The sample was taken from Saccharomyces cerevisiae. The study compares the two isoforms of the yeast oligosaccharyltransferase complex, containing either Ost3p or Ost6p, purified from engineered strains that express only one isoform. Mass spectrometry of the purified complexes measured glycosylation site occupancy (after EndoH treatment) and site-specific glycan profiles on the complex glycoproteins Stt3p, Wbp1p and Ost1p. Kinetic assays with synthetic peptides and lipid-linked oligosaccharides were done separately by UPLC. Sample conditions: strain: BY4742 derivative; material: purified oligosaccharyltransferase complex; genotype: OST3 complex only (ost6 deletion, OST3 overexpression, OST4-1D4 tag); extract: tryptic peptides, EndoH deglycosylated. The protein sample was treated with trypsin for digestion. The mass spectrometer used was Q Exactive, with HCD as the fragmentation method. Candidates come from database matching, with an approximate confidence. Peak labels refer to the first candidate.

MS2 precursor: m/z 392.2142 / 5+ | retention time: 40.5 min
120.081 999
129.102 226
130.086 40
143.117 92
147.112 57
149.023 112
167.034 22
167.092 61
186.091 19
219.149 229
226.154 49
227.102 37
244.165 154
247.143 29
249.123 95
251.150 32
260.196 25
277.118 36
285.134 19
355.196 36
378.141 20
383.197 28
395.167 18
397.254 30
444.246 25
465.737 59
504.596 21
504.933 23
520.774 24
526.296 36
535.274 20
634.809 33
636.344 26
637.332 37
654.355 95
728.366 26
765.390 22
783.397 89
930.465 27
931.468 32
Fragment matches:
mz,ion
120.081,Imm-F
129.102,y1-18
130.086,y1-17
147.112,y1
226.154,y2-18
227.102,internal-PE
244.165,y2
251.150,internal-IH
285.134,internal-FH
355.196,y3-18
444.246,y4
504.596,y12^3+
504.933,y12^3+ 13C
526.296,b5-17
654.355,b6-18
728.366,y6
First choice: FGIKPEIHH[Carbamidomethyl]IFHAEPK, probability 0.10 or FGIKPEIH[Carbamidomethyl]HIFHAEPK, probability 0.10 or [Carbamidomethyl]-FGIKPEIHHIFHAEPK, probability 0.05
Same sequence; the site is what is uncertain.
Precursor neutral mass: 1956.035 Da